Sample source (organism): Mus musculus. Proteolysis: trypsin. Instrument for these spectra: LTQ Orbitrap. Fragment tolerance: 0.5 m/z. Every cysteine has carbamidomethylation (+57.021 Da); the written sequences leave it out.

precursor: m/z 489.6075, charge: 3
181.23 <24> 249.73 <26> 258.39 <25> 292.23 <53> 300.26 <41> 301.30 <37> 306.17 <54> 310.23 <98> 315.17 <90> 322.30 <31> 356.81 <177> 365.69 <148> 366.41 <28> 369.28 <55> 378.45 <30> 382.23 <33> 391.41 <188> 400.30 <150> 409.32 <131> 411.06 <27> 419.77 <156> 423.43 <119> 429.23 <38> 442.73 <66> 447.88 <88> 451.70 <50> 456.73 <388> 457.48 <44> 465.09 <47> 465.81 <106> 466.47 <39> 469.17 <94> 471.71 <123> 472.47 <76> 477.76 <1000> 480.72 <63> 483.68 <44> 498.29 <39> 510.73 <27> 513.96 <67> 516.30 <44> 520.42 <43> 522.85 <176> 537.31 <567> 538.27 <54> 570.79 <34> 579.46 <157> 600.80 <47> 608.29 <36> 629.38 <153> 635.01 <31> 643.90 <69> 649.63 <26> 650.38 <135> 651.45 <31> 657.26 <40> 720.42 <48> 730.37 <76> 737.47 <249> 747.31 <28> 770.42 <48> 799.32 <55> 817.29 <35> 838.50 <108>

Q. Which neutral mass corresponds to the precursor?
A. First m/z − 1.00728, then × 3: 1465.801 Da.

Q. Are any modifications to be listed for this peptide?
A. Yes. Reportable: a heavy SILAC label on R1 and a heavy SILAC label on R12.

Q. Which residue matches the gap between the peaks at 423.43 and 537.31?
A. Gap of 113.88 observed, consistent with residue mass 114.04 for asparagine (N).

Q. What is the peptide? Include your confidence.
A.
  R[Label:13C(6)]HESLTSLNLER[Label:13C(6)] 99%

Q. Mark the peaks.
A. [(181.23, "y1"), (292.23, "y2-H2O"), (300.26, "b2"), (310.23, "y2"), (315.17, "b5 2+"), (356.81, "b6-H2O 2+"), (365.69, "b6 2+"), (369.28, "y6 2+"), (400.30, "b7-H2O 2+"), (409.32, "b7 2+"), (419.77, "y7 2+"), (423.43, "y3"), (429.23, "b3"), (456.73, "b8-H2O 2+"), (465.81, "b8 2+"), (498.29, "b4-H2O"), (516.30, "b4"), (522.85, "b9 2+"), (537.31, "y4"), (538.27, "y4 isotope"), (579.46, "b10 2+"), (629.38, "b5"), (650.38, "y5"), (651.45, "y5 isotope"), (730.37, "b6"), (737.47, "y6"), (838.50, "y7")]

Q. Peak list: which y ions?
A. y1, y2, y3, y4, y5, y6 and y7.

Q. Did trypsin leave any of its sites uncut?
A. Count: 0.

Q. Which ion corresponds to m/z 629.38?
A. Ion: b5. m/z: 629.38. Corresponds to the first 5 residues (RHESL), charge 1+.